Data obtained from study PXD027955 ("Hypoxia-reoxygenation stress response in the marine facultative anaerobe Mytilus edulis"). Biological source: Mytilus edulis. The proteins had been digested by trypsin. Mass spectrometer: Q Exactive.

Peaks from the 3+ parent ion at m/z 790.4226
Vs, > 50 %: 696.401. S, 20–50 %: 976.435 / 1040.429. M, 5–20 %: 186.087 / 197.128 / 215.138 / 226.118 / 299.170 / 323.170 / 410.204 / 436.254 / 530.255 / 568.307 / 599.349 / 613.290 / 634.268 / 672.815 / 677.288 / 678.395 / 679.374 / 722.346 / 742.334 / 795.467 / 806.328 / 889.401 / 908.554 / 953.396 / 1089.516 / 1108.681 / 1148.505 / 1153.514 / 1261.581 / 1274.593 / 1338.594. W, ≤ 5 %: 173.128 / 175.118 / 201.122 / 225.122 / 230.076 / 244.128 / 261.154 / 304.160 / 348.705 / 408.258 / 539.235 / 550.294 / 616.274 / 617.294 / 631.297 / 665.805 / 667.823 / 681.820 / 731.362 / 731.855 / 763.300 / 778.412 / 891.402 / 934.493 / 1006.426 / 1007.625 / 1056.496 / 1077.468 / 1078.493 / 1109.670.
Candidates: {"STDKSDEKDAALTVLVPPQINK": "99%"}
Formula: C102H173N27O37 | Calculated mass: 2368.2486 Da | Error: -1.1 ppm | Cleavages seen: 14 of 21 | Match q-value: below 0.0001 | Taxon: Mytilus edulis
Assignments: 173.128 = int TV-CO | 197.128 = int VP | 201.122 = int TV | 215.138 = int LT | 226.118 = int PQ | 244.128 = y2-NH3+ | 261.154 = y2+ | 323.170 = int PPQ | 348.705 = y6++ | 436.254 = int PPQI | 539.235 = b10++ | 550.294 = int PPQIN | 599.349 = y5+ | 631.297 = b12++ | 634.268 = b6+ | 672.815 = b13-H2O++ | 679.374 = y6-NH3+ | 681.820 = b13++ | 696.401 = y6+ | 722.346 = b14-H2O++ | 731.362 = b14++ | 763.300 = b7+ | 795.467 = y7+ | 891.402 = b8+ | 908.554 = y8+ | 934.493 = b18++ | 1006.426 = b9+ | 1007.625 = y9+ | 1077.468 = b10+ | 1108.681 = y10+ | 1148.505 = b11+ | 1261.581 = b12+